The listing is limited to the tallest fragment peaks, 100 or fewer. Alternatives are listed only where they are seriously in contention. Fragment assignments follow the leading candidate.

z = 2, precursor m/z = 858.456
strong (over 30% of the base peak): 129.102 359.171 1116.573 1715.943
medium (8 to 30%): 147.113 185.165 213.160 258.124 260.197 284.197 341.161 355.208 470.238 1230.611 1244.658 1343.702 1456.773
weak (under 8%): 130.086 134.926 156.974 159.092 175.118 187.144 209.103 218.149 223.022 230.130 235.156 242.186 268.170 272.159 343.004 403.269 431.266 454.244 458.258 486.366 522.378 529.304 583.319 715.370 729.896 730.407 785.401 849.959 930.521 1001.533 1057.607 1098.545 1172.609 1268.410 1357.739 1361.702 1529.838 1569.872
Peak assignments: {"y1": 147.113, "y2": 218.149, "y3": 355.208, "y4": 470.238, "y5": 583.319, "y8": 930.521, "y9": 1001.533, "y10": 1116.573, "y11": 1244.658, "y12": 1357.739, "y13 2+": 729.896, "y14": 1529.838, "b2": 258.124, "b3": 359.171, "b6": 715.370, "b12": 1361.702, "b14 2+": 785.401, "y1-H2O": 129.102, "y1-NH3": 130.086, "y10-H2O": 1098.545, "b3-H2O": 341.161, "b4-H2O": 454.244, "b12-H2O": 1343.702, "a2": 230.130, "precursor-NH3 2+": 849.959, "int(HA)": 209.103, "int(LK)": 242.186, "int(TLKD)": 458.258, "immonium W": 159.092}
Best match: WATLKDAFSLLDHAK, 0.99
Mods: none
Calculated monoisotopic mass: 1714.9043 Da
Share of listed intensity explained: 55%
Bond coverage: 12 of 14
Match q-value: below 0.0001
Protein: Bis(5'-nucleosyl)-tetraphosphatase [asymmetrical] (NVIE_007940, A0A060HEB5)
Position in protein: 121-135

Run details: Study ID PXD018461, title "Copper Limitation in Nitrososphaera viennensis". Sample species: Nitrososphaera viennensis EN76. The study examines how the soil ammonia-oxidizing archaeon Nitrososphaera viennensis responds to copper limitation induced by the chelator TETA. Transcriptomics compared copper-limited and copper-replete cultures. Proteomics covered only two copper-limited cultures harvested on day 13, with no control proteomes. Experimental condition: strain: EN76; material: cells; treatment: copper limitation (TETA chelator); time: 13 days; extract: TRIzol protein extract. Protein digestion was performed with trypsin. Acquired on Q Exactive Plus. Peaks come from MaxQuant's processed lists, in which most multiply charged fragments are given as 1+.